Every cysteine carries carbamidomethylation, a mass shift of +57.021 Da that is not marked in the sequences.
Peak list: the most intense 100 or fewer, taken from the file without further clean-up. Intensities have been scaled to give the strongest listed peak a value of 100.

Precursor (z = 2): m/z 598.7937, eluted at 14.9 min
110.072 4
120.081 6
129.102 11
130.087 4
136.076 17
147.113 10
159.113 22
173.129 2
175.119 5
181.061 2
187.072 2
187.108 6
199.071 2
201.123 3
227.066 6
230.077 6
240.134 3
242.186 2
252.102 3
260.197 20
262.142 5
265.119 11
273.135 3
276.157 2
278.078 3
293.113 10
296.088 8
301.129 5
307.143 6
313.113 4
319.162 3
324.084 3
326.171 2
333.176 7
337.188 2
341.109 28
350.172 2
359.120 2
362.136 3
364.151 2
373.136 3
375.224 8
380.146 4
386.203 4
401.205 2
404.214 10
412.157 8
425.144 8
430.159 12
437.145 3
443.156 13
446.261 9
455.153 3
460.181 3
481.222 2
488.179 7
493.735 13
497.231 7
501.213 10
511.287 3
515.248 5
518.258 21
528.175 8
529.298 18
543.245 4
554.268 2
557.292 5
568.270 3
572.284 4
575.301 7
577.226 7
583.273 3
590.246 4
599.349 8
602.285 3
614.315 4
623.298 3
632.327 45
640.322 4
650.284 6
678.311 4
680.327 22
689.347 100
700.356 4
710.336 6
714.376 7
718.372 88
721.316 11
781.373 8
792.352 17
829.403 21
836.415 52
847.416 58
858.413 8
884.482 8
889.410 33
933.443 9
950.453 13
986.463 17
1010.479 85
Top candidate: SVYESLNAADK (confidence 99%)
Modifications: none | Elemental formula: C51H81N13O20 | Precursor mass error: +0.6 ppm | Matched intensity: 35% | Backbone bonds with an ion: 8 of 10 | Order not shown by the fragments: S1-V2, S5-L6
Peaks accounted for:
m/z 718.372: y7
m/z 1010.479: y9
m/z 847.416: y8
m/z 159.113: a2
m/z 518.258: y5
m/z 829.403: y8-18
m/z 136.076: immonium Y
m/z 129.102: y1-18
m/z 147.113: y1
m/z 404.214: y4
m/z 497.231: y9-17(2+)
m/z 333.176: y3
m/z 187.108: b2
m/z 262.142: y2
m/z 130.087: y1-17
m/z 386.203: y4-18
m/z 614.315: y6-17
m/z 380.146: internal-YES
m/z 700.356: y7-18
m/z 362.136: internal-YES-18
m/z 350.172: b3

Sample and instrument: Sample: Polytomella sp. SAG 198.80. The sample: strain: SAG 198.80; material: cells; medium: HBP medium with butyrate (1 gC/L); time: exponential growth phase. The protein sample was treated with trypsin for digestion. Instrument of acquisition: Q Exactive HF.